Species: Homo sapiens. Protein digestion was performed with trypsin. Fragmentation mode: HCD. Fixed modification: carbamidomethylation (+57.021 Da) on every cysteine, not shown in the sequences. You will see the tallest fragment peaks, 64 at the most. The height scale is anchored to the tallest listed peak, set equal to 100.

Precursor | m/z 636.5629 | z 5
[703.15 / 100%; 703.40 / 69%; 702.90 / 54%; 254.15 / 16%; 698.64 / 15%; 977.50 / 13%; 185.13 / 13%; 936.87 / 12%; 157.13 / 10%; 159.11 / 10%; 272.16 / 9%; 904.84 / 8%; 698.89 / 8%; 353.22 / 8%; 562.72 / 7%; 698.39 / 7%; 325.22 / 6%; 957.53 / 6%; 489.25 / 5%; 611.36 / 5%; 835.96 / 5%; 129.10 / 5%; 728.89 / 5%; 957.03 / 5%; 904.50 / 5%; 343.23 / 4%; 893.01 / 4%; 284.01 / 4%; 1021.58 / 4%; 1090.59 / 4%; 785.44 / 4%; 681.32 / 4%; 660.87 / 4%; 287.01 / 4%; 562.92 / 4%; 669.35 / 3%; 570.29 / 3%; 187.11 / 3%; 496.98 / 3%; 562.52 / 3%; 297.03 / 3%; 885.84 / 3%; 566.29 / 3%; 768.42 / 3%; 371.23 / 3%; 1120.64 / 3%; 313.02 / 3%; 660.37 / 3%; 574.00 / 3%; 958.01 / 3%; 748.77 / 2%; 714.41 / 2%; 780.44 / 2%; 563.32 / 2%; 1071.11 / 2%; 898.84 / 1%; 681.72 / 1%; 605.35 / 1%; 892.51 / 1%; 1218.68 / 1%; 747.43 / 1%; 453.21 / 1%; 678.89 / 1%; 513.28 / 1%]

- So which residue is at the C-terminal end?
  It is arginine (R).

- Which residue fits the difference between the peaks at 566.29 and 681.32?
  The separation is 115.03, consistent with aspartate (D) at residue mass 115.03.

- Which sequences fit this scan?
  LASVPGSQTVVVKEITIHTKLPAKDVYER
Confidence: high, 99%

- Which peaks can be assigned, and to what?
  254.15 [b3-H2O], 977.50 [y8], 185.13 [b2], 936.87 [y25(3+)], 157.13 [a2], 272.16 [b3], 904.84 [y24(3+) 13C], 698.89 [b14(2+) 13C], 353.22 [b4-H2O], 698.39 [b14(2+)], 957.53 [y16(2+) 13C], 489.25 [y8(2+)], 835.96 [y14(2+)], 728.89 [y12(2+)], 957.03 [y16(2+)], 904.50 [y24(3+)], 343.23 [a4], 1021.58 [b11-H2O], 1090.59 [y9], 785.44 [y13(2+)], 681.32 [y5], 660.87 [y11(2+) 13C], 570.29 [int(PGSQTV)], 566.29 [y4], 371.23 [b4], 1120.64 [b12-H2O], 660.37 [y11(2+)], 892.51 [y15(2+)], 1218.68 [y10]